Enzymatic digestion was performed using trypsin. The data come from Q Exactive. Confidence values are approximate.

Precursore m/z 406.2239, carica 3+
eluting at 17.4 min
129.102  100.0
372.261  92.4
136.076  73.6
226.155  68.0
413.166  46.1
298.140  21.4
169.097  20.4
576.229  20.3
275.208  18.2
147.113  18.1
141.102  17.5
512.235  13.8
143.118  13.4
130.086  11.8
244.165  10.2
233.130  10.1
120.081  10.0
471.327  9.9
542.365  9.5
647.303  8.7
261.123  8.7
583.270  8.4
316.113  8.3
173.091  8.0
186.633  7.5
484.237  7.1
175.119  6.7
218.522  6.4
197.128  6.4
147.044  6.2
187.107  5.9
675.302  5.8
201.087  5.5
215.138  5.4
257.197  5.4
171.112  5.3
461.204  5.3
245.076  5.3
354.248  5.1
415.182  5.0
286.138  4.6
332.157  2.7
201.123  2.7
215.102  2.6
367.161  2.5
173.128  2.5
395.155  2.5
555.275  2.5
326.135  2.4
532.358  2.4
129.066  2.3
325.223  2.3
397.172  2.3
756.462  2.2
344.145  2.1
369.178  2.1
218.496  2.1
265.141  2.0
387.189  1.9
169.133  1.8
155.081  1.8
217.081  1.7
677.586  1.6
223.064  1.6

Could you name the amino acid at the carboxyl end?
Lysine, symbol K.

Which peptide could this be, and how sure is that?
1. YPAEDVAVPKK [very strong, 99%]

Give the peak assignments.
147.113 y1, 275.208 y2, 372.261 y3, 186.633 y3^2+, 471.327 y4, 542.365 y5, 756.462 y7, 261.123 b2, 332.157 b3, 461.204 b4, 576.229 b5, 675.302 b6, 129.102 y1-H2O, 130.086 y1-NH3, 257.197 y2-H2O, 354.248 y3-H2O, 233.130 a2, 647.303 a6, 286.138 internal DVA, 298.140 internal PAE, 316.113 internal AED, 325.223 internal VPK, 326.135 internal EDV-H2O, 344.145 internal EDV, 413.166 internal PAED, 415.182 internal AEDV, 512.235 internal PAEDV, 583.270 internal PAEDVA, 136.076 immonium Y

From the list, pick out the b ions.
b2, b3, b4, b5 and b6.

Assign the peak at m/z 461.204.
That's b4 at m/z 461.204, in other words the first 4 residues (YPAE), charge 1+.

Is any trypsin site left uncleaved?
The number of missed sites is 1: after K10.